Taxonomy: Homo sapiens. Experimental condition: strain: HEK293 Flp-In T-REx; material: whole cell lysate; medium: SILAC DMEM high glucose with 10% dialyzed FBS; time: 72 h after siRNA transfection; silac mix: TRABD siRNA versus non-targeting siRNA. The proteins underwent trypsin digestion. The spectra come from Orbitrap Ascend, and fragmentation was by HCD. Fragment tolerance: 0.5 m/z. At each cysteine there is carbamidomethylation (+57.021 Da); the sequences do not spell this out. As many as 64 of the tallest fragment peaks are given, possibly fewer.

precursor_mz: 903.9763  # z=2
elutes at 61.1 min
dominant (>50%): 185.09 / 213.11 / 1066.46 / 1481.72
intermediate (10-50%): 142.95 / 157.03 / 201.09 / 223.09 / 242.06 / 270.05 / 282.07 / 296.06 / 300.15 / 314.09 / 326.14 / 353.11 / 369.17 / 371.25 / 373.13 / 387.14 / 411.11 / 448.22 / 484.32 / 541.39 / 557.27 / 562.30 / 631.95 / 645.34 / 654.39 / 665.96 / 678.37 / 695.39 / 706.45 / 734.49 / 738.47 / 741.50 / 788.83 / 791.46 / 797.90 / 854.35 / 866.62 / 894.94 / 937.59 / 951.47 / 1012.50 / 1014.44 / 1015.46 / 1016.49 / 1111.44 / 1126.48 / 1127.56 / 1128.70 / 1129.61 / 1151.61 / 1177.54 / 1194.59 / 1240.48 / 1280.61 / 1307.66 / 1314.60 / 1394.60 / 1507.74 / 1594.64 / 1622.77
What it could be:
* VLISSLQDCLHGIESK[+8.0142] [99%]
PTMs: a heavy SILAC label on K16
Calculated mass: 1805.9437 Da
Share of listed intensity explained: 49%
Bond coverage: 14 of 15
Residues whose order the peaks leave open: S15-K16
Peak identities: y2 (242.06), y3 (371.25), y4 (484.32), y5 (541.39), y6 (678.37), y7 (791.46), y8 (951.47), y9 (1066.46), y10 (1194.59), y11 (1307.66), y11++ (654.39), y12 (1394.60), y13 (1481.72), y14++ (797.90), y15++ (854.35), b2 (213.11), b3 (326.14), b10 (1129.61), y3-H2O (353.11), y10-NH3 (1177.54), y11-H2O++ (645.34), a2 (185.09), b7 or y13++ (741.50), precursor-H2O++ (894.94)